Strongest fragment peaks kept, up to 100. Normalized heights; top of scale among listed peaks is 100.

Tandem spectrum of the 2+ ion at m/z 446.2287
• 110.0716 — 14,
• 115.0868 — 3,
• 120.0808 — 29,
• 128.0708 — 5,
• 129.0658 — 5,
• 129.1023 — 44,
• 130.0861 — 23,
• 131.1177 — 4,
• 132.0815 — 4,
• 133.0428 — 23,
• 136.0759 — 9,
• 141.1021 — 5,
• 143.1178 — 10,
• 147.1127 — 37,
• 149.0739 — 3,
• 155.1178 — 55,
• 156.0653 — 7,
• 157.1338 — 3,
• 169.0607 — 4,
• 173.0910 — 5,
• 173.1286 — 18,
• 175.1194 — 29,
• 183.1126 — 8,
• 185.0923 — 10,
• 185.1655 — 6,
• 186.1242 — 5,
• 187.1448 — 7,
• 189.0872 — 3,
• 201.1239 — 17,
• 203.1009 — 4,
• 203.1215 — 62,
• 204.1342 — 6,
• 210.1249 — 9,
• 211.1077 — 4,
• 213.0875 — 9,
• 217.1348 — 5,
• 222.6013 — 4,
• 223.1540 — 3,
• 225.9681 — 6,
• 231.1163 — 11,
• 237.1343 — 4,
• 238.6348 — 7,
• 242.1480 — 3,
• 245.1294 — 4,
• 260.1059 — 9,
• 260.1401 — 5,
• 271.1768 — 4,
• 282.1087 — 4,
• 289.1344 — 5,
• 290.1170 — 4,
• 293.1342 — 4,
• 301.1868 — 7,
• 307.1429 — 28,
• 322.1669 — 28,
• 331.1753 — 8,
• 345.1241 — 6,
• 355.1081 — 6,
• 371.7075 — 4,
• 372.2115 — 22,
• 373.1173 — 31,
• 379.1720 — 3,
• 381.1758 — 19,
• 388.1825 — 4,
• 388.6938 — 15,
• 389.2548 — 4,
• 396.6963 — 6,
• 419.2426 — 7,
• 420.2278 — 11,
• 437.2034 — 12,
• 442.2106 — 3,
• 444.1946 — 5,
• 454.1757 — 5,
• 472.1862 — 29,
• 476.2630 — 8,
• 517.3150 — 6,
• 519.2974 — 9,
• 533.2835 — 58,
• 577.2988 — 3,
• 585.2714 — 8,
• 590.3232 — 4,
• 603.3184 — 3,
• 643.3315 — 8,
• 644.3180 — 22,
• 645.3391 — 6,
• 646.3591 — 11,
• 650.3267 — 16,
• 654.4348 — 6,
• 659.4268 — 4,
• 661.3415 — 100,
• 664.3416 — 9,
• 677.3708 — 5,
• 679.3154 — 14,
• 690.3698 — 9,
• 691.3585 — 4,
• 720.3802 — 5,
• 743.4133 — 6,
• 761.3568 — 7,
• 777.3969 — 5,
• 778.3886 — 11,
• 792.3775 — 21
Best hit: VMQGGPFR
Probability: 99%
Chemical formula: C39H62N12O10S
Error: -0.5 ppm
Explained intensity: 31%
Backbone bonds with an ion: 6 of 7
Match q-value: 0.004
Neutral mass: 890.443 Da
Peptide ends: one end was not made by the enzyme
What each peak is: 120.0808: Imm-F, 175.1194: y1, 203.1215: a2, 231.1163: b2, 238.6348: y4(2+), 331.1753: y6(2+), 388.1825: y7-17(2+), 396.6963: y7(2+), 419.2426: y3, 476.2630: y4, 533.2835: y5, 644.3180: y6-17, 661.3415: y6, 792.3775: y7

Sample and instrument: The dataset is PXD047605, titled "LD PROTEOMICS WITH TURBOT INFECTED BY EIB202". The sample comes from Scophthalmus maximus. The sample: material: liver lipid droplets; time: 48 hours post-injection; treatment: PBS injection (control). Proteins were proteolysed with trypsin. Instrument = Q Exactive HF; fragmentation = HCD.